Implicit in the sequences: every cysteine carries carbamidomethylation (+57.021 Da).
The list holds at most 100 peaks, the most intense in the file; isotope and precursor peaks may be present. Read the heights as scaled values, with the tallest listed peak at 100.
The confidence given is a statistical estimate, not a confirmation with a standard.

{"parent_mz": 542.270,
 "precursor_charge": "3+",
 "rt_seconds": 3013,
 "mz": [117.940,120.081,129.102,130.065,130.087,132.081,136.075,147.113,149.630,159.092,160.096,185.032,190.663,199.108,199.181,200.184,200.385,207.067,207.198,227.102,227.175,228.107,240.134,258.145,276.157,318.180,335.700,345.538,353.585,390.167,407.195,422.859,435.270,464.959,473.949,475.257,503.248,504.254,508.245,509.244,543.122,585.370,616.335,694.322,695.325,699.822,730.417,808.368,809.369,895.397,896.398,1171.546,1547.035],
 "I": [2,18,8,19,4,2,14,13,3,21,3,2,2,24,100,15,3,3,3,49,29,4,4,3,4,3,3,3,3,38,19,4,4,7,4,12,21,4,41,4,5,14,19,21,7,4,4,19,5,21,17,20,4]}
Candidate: ILPEYLSNWTMEK isolated at M+1
Assignment confidence: fairly high, 90%
Alternative assignments: nothing close
PTMs: none | Organism: Homo sapiens | Observed mass: 1623.788 Da (M+1 peak)
Matched peaks: y1-H2O 129.102 | y1-NH3 130.087 | imm Y 136.075 | y1 147.113 | imm W 159.092 | imm W isotope 160.096 | internal-PE-CO 199.108 | a2 199.181 | a2 isotope 200.184 | internal-PE 227.102 | b2 227.175 | internal-PE isotope 228.107 | y2-H2O 258.145 | y2 276.157 | y3-NH3 390.167 | y3 407.195 | internal-LPEY 503.248 | internal-LPEY isotope 504.254 | y4 508.245 | y4 isotope 509.244 | b5 616.335 | y5 694.322 | y5 isotope 695.325 | y6 808.368 | y6 isotope 809.369 | y7 895.397 | y7 isotope 896.398 | y9 1171.546

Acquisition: Sample source (organism): Homo sapiens. Protease: trypsin. Fragmentation was carried out by HCD.